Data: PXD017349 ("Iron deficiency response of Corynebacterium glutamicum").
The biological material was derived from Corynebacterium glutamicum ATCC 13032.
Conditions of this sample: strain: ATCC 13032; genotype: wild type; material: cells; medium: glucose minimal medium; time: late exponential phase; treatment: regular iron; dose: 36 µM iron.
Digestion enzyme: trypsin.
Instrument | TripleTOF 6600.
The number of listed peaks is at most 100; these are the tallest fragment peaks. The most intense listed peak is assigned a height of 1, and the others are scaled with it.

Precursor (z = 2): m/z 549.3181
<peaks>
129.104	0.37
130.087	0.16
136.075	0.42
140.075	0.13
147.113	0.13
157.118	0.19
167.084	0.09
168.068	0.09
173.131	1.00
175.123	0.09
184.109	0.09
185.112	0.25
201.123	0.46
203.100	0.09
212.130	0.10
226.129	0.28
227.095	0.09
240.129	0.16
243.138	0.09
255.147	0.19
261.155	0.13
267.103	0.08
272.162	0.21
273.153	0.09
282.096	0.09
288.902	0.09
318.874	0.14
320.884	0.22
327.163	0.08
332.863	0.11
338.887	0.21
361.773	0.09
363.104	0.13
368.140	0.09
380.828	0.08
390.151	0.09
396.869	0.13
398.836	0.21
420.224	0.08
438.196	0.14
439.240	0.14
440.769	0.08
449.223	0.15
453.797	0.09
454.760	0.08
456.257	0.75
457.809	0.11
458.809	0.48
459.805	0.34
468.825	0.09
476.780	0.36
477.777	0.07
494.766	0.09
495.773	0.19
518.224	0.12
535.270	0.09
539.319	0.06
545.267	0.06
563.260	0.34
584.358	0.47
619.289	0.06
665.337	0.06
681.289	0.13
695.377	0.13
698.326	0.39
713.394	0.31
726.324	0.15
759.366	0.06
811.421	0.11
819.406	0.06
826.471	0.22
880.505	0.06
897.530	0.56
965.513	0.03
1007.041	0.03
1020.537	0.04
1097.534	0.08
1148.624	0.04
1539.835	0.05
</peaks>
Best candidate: TVALEKPSPR
Confidence: 0.99
Modified residues: none; Molecular formula: C48H84N14O15; Precursor error: -2.2 ppm; Protein: Polyphosphate kinase PPK2B (ppk2B, Q8NM65); Measured neutral mass: 1096.622 Da; Residues whose order the peaks leave open: T1-V2, P7-S8, P9-R10
What each peak is: 456.257 = y(4); 584.358 = y(5); 713.394 = y(6); 897.530 = y(8); 201.123 = b(2); 272.162 = b(3); 826.471 = b(8); 255.147 = y(2)-NH3; 695.377 = y(6)-H2O; 880.505 = y(8)-NH3; 173.131 = a(2)